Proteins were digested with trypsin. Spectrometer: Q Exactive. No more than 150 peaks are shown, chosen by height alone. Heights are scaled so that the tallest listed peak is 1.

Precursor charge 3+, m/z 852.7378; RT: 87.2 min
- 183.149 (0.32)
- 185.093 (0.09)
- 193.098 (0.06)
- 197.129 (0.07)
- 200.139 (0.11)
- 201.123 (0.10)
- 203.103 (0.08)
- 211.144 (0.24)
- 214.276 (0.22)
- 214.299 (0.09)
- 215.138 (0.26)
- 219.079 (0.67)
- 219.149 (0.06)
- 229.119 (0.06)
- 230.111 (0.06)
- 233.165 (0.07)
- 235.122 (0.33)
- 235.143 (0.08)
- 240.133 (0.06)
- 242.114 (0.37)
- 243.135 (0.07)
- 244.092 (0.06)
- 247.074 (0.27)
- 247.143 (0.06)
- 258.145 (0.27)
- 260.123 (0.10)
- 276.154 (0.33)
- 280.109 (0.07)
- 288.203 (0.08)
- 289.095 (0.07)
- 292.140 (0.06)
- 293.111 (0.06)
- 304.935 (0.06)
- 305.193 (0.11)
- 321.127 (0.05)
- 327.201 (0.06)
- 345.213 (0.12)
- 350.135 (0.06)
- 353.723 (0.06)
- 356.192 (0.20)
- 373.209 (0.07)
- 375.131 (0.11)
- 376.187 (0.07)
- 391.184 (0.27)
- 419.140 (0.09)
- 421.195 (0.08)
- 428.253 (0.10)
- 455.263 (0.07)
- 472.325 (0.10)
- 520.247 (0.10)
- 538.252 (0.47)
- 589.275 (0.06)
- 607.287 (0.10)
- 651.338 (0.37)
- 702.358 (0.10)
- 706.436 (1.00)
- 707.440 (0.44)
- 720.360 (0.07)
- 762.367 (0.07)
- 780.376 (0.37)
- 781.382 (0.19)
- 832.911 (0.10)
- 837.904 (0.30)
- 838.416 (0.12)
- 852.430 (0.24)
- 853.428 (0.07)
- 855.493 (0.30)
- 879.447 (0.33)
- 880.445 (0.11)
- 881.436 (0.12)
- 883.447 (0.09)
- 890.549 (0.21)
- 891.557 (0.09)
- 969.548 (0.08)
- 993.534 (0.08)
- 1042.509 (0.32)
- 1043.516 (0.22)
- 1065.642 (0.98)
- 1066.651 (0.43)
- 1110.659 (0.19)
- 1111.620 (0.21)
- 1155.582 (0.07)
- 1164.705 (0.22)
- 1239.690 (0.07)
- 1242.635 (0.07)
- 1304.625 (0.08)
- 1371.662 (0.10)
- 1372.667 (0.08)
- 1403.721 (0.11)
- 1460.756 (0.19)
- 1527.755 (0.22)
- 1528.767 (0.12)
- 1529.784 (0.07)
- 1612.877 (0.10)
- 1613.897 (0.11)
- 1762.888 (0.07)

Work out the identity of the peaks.
- 276.154: y2
- 391.184: y3
- 538.252: y4
- 651.338: y5
- 780.376: y6
- 879.447: y7
- 1042.509: y8
- 1155.582: y9
- 1242.635: y10
- 1371.662: y11
- 1527.755: y13
- 832.911: y14++
- 881.436: y15++
- 247.074: b2
- 375.131: b3
- 258.145: y2-H2O
- 520.247: y4-H2O
- 762.367: y6-H2O
- 219.079: a2
- 292.140: internal PHG
- 376.187: internal IFD
- 607.287: internal PHGVES
- 781.382: y6 13C
- 880.445: y7 13C
- 1043.516: y8 13C
- 1372.667: y11 13C
- 1528.767: y13 13C

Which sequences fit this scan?
DMQC(+57.02)FLPHGVESLYVEIFDEK
Confidence: high

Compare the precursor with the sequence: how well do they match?
Using the theoretical m/z of 852.7310, one obtains an error of +7.9 ppm.

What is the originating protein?
C2 domain-containing protein (DPMN_051086, A0A9D4CID8), residues 113 to 133.